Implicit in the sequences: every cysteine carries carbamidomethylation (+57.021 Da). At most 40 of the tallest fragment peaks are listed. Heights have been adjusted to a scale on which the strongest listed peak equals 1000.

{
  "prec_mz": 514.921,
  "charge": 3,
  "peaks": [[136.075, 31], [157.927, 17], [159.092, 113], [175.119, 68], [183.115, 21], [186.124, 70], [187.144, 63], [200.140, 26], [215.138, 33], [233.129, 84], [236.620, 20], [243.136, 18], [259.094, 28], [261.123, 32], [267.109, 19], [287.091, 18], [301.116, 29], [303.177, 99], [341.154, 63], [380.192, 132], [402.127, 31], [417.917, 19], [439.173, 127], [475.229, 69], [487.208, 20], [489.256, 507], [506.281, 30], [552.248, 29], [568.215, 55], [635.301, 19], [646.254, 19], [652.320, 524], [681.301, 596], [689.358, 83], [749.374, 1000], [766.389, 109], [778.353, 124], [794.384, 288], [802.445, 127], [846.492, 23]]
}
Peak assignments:
175.119  y1 +R
303.177  y2 +Q
489.256  y3 +W
652.320  y4 +Y
749.374  y5 +P
243.136  b2 +LE
380.192  b3 +H
681.301  b5 +WD
341.154  b5(2+)
794.384  b6 +I
236.620  y3-NH3(2+)
635.301  y4-NH3
215.138  a2
766.389  a6
233.129  int. PY-CO
261.123  int. PY
267.109  int. EH
439.173  int. HWD
568.215  int. EHWD
136.075  immonium Y
159.092  immonium W
ID: LEHWDIPYWQR
Confidence in the match: very high
Other possibilities: none
Mods: none | Elemental formula: C74H99N19O18 | Calculated monoisotopic mass: 1541.7415 Da | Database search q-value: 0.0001 | Measured neutral mass: 1541.741 Da

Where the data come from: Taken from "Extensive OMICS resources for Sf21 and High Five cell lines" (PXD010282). The study's record names Spodoptera frugiperda and Trichoplusia ni. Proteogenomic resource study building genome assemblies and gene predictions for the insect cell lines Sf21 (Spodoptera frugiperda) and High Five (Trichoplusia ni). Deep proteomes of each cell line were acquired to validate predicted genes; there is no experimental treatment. Recorded for this sample: strain: High Five; material: cells; extract: tryptic peptides, high pH reversed-phase prefractionated; method: MaxQuant Andromeda peak list, HCD FTMS. Protease for the digest: trypsin. Peaks come from MaxQuant's processed lists, in which most multiply charged fragments are given as 1+.